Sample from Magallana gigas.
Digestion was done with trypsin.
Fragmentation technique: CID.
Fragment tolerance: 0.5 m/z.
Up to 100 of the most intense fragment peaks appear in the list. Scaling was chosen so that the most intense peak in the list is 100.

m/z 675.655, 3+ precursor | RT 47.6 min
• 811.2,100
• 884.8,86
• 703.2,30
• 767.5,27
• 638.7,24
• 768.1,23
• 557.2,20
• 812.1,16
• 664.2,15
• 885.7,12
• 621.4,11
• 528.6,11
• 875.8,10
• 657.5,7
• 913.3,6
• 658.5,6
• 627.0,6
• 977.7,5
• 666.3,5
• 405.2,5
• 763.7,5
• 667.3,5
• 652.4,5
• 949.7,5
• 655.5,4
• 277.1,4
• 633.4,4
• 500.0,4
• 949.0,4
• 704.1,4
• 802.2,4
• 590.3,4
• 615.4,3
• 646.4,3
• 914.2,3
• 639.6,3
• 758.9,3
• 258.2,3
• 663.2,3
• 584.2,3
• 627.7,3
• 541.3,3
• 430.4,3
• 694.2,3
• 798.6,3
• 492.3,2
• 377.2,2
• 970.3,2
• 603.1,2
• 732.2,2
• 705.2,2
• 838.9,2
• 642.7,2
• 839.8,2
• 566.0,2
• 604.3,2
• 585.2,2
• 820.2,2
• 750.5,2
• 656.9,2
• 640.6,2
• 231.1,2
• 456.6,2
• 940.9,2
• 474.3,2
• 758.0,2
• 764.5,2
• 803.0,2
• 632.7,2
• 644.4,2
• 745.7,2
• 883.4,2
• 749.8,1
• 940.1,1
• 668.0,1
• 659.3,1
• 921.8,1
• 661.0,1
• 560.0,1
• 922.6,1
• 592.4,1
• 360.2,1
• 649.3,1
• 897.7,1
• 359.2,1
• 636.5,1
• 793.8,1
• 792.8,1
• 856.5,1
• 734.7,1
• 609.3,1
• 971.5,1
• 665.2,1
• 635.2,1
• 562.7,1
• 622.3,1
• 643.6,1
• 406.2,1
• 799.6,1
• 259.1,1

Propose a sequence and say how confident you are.
- AGEFSEEYGGPREADGIIK 99%

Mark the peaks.
y4: 430.4
y9++: 500.0
y10++: 528.6
y11++: 557.2
y12++: 638.7
y13++: 703.2
y14++: 767.5
y15++: 811.2
y16++: 884.8
y17++: 949.0
b3: 258.2
b4: 405.2
b5: 492.3
b6: 621.4
b8: 913.3
b9: 970.3
y16-H2O++ or y16-NH3++: 875.8
b4 M+1: 406.2
b6 M+1: 622.3
b8 M+1: 914.2
b9 M+1: 971.5

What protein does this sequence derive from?
Protein disulfide-isomerase (CGI_10011652, K1Q7T5), residues 100 to 118; the same sequence is also encoded elsewhere (other genes: 4).